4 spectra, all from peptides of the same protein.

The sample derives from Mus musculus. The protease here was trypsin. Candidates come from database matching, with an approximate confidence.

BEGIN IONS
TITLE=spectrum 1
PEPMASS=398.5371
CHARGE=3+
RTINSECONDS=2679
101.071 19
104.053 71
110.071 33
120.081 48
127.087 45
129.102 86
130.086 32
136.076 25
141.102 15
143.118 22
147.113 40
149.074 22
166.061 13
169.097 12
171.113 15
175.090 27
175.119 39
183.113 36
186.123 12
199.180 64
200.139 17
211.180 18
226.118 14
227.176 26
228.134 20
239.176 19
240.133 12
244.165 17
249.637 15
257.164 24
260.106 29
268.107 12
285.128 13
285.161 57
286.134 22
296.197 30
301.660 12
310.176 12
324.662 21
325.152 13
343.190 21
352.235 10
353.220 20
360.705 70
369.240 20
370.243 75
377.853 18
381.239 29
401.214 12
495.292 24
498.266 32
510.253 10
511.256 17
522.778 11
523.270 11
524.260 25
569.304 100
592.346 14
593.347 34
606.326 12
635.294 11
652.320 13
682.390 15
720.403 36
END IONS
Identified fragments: y1 +K at 147.113 | y2 +Y at 310.176 | y3 +K[+57.0215] at 495.292 | y5 +PQ at 720.403 | y5^2+ at 360.705 | b2 +MQ at 260.106 | y1-H2O at 129.102 | y1-NH3 at 130.086 | y4-NH3 at 606.326 | y8-H2O^2+ at 522.778 | y8-NH3^2+ at 523.270 | Q immonium at 101.071 | M immonium at 104.053 | Y immonium at 136.076
Suggested sequence: MQVDPQK[+57.0215]YK
Certainty: high, 90%

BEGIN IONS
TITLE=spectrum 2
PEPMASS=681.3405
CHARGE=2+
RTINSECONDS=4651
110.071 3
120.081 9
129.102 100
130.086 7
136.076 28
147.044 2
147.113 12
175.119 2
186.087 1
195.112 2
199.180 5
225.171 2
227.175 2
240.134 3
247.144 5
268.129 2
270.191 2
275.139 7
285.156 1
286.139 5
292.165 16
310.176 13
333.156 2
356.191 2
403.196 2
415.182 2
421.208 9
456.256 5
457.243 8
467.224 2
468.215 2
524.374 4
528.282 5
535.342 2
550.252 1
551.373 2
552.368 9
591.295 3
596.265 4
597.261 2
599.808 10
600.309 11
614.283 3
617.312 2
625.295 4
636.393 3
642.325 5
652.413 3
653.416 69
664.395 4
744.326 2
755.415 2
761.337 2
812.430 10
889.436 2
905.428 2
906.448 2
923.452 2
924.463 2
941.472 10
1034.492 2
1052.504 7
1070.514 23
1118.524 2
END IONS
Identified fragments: y1 +K at 147.113 | y2 +Y at 310.176 | y3 +F at 457.243 | y4 +A at 528.282 | y5 +N at 642.325 | y6 +L at 755.415 | y7 +G at 812.430 | y8 +E at 941.472 | y9 +E at 1070.514 | y10^2+ +K at 599.808 | b2 +YK at 292.165 | b3 +E at 421.208 | b4 +E at 550.252 | b8 at 905.428 | b9 +F at 1052.504 | y1-H2O at 129.102 | y1-NH3 at 130.086 | y5-NH3 at 625.295 | y10-NH3^2+ at 591.295 | b2-NH3 at 275.139 | b3-H2O at 403.196 | b9-H2O at 1034.492 | int NA at 186.087 | int GLN at 285.156 | int NAF at 333.156 | int GLNA at 356.191 | F immonium at 120.081 | Y immonium at 136.076 | y10^2+ isotope at 600.309
Suggested sequence: YKEEGLNAFYK
Certainty: very high, 99%

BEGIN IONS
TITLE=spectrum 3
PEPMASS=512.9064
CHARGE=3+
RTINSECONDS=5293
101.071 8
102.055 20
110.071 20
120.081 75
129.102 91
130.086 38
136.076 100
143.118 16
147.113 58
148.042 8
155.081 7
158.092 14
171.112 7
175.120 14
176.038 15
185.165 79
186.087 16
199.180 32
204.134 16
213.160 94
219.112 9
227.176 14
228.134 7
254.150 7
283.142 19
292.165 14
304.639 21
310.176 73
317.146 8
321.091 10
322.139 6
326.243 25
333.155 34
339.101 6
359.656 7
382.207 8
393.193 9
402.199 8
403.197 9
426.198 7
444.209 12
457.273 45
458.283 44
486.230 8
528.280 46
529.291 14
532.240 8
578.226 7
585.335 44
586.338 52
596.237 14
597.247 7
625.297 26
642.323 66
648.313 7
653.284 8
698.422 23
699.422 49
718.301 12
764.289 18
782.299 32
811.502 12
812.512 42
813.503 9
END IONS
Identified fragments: y1 +K at 147.113 | y2 +Y at 310.176 | y4 +AF at 528.280 | y5 +N at 642.323 | b1 +[+27.9949]-M[+15.9949] at 176.038 | b2 +Y at 339.101 | b4 +KE at 596.237 | b6 +EG at 782.299 | y1-H2O at 129.102 | y1-NH3 at 130.086 | y2-H2O at 292.165 | y5-NH3 at 625.297 | b2-H2O at 321.091 | b3-CH4SO at 403.197 | b4-CH4SO at 532.240 | b4-H2O at 578.226 | b6-CH4SO at 718.301 | b6-H2O at 764.289 | a1 at 148.042 | int NAF at 333.155 | int KEEG at 444.209 | E immonium at 102.055 | F immonium at 120.081 | Y immonium at 136.076
Suggested sequence: [+27.9949]-M[+15.9949]YKEEGLNAFYK
Certainty: high, 90%

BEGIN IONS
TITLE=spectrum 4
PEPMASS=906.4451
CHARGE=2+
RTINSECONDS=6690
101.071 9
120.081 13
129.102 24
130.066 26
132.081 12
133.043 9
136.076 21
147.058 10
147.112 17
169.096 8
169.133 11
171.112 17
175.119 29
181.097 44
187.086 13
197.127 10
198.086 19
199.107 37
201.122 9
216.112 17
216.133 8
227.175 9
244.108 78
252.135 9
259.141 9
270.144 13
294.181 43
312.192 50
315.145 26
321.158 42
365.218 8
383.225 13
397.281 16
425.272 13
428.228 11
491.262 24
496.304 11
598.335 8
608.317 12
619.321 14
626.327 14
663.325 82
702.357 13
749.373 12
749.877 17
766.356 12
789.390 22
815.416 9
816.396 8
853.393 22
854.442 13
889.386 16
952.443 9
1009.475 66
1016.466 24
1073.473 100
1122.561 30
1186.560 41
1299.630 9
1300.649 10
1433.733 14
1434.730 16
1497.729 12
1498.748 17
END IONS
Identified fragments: y1 +K at 147.112 | y2 +C[+71.0371] at 321.158 | y4 +GL at 491.262 | y5 +Q at 619.321 | y6 +M[+15.9949] at 766.356 | y7 +S at 853.393 | y9 +GY at 1073.473 | y10 +I at 1186.560 | y11 +L at 1299.630 | y13 +PT at 1497.729 | y13^2+ at 749.373 | b2 +GW at 244.108 | b3 +A at 315.145 | b6 +PTL at 626.327 | y1-H2O at 129.102 | y6-CH4SO at 702.357 | y7-CH4SO at 789.390 | y9-CH4SO at 1009.475 | y10-CH4SO at 1122.561 | y13-CH4SO at 1433.733 | b6-H2O at 608.317 | a2 at 216.112 | a6 at 598.335 | int APT-H2O at 252.135 | int APT at 270.144 | int PTL-H2O at 294.181 | int PTL at 312.192 | int APTL at 383.225 | int PTLI at 425.272 | Q immonium at 101.071 | Y immonium at 136.076 | y13^2+ isotope at 749.877 | y13-CH4SO isotope at 1434.730
Suggested sequence: GWAPTLIGYSM[+15.9949]QGLC[+71.0371]K
Certainty: high, 90%

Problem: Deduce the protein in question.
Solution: Solute carrier family 25 member 3 (Slc25a3, Q8VEM8).

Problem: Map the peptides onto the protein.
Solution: MQVDPQKYK (88-96), GWAPTLIGYSMQGLCK (117-132), MYKEEGLNAFYK (202-213), YKEEGLNAFYK (203-213).

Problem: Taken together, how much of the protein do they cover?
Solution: Of 357 residues, they cover 37 (10%).